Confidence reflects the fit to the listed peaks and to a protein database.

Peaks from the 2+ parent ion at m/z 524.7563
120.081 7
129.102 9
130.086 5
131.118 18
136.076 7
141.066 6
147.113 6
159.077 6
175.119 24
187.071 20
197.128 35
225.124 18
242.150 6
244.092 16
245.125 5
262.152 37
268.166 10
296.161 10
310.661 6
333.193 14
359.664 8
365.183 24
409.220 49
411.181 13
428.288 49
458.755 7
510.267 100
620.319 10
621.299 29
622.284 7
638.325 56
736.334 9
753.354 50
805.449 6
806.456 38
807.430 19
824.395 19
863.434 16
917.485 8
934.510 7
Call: [Gln->pyro-Glu]-QLADQTFSR
Certainty: 0.99
Lower-ranked matches: none
Modifications: cyclisation to pyroglutamate on the N-terminus
Chemical formula: C45H69N13O16
Mass error: -0.5 ppm
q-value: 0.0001
Interpreted peaks:
ion	m/z
immonium F	120.08
AD-CO internal	159.08
y1	175.12
AD internal	187.07
a2	197.13
b2	225.12
DQ internal	244.09
y2-NH3	245.13
y2	262.15
a3	268.17
b3	296.16
y5-H2O^2+	310.66
y3	409.22
y4	510.27
y5-H2O	620.32
y5-NH3	621.30
b6-H2O	622.28
y5	638.33
y6-NH3	736.33
y6	753.35
y7	824.40

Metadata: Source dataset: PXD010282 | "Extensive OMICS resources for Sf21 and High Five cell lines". The study's record names Spodoptera frugiperda and Trichoplusia ni. Conditions of this sample: strain: High Five; material: cells; extract: tryptic peptides, high pH reversed-phase prefractionated; method: MaxQuant Andromeda peak list, HCD FTMS. Enzyme: trypsin. Fragments with a clear isotope pattern were recalculated as singly charged ions.